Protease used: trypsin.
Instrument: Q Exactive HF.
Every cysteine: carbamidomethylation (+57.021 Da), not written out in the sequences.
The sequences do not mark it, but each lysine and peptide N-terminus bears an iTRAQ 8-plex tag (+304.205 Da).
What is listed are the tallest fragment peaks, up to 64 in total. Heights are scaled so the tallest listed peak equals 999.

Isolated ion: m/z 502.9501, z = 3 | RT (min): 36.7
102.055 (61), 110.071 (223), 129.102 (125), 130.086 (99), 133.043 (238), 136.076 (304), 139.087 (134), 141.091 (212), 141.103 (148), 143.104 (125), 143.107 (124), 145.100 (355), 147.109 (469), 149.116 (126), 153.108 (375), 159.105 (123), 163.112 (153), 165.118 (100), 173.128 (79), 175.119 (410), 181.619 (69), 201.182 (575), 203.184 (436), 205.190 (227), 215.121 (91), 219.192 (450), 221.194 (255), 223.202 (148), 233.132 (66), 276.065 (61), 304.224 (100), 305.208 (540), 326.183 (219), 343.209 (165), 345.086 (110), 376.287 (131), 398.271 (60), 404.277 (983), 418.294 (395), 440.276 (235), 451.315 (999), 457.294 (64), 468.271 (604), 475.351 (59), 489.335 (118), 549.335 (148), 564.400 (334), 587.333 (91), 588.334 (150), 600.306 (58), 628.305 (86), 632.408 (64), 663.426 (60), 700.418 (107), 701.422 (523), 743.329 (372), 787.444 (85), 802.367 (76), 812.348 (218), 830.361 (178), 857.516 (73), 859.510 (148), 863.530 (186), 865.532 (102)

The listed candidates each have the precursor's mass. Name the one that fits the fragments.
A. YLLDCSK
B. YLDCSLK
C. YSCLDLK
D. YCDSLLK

(D)
Counting the matched b and y ions gives 2 for A, 3 for B, 3 for C and 7 for D.

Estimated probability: 0.99
Assigned peaks: 133.043 is immonium C(cam) | 136.076 is immonium Y | 440.276 is y5++ | 451.315 is y1+ | 468.271 is b1+ | 564.400 is y2+ | 600.306 is a2+ | 628.305 is b2+ | 743.329 is b3+ | 802.367 is a4+ | 812.348 is b4-H2O+ | 830.361 is b4+